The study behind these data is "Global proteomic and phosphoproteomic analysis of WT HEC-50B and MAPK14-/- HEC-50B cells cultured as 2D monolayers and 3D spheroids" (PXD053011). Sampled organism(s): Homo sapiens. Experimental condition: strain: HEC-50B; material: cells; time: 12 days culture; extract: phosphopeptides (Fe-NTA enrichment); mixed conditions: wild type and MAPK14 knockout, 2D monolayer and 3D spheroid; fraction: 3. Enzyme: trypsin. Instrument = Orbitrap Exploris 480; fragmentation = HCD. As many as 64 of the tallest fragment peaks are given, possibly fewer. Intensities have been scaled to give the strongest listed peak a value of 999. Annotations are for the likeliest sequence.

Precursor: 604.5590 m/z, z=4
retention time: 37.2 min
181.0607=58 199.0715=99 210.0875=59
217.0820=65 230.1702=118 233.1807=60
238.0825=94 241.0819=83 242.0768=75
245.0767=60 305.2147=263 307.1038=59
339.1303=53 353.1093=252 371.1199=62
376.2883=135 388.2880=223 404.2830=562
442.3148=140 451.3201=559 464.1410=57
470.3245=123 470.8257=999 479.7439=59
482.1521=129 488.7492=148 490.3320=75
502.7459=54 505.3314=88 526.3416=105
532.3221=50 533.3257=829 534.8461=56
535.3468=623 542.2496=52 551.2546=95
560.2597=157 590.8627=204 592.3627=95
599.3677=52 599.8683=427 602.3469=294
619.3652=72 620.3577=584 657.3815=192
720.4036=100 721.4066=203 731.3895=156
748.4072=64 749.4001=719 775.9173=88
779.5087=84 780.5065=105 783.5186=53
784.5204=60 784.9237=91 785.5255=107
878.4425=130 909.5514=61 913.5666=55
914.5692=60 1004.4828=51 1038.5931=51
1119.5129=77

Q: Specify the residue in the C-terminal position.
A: K = lysine.

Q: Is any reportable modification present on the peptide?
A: Yes, the following: a TMTpro tag on the N-terminus, phosphorylation on S6, a TMTpro tag on K12 and a TMTpro tag on K13.

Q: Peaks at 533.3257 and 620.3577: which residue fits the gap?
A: The interval measures 87.0320 and matches serine (S), residue mass 87.0320.

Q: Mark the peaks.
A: 451.3201 = y1; 442.3148 = y2^2+; 470.8257 = y3^2+; 535.3468 = y4^2+; 599.8683 = y5^2+; 657.3815 = y6^2+; 404.2830 = b1; 533.3257 = b2; 620.3577 = b3; 749.4001 = b4; 878.4425 = b5; 526.3416 = y4-H2O^2+; 590.8627 = y5-H2O^2+; 720.4036 = y8-H3PO4^2+; 784.9237 = y9-H3PO4^2+; 602.3469 = b3-H2O; 731.3895 = b4-H2O; 1004.4828 = b7-H3PO4; 1119.5129 = b8-H3PO4; 376.2883 = a1; 505.3314 = a2; 592.3627 = a3; 721.4066 = a4; 199.0715 = internal ES-H2O; 217.0820 = internal ES; 245.0767 = internal DE; 490.3320 = internal GK[TMTpro]; 305.2147 = intact tag

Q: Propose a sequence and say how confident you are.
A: [TMTpro]-VESEES[Phospho]GDEEGK[TMTpro]K[TMTpro]
Match probability: 99%

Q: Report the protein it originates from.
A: Protein phosphatase 1 regulatory subunit 7 (PPP1R7, Q15435), residues 22 to 34.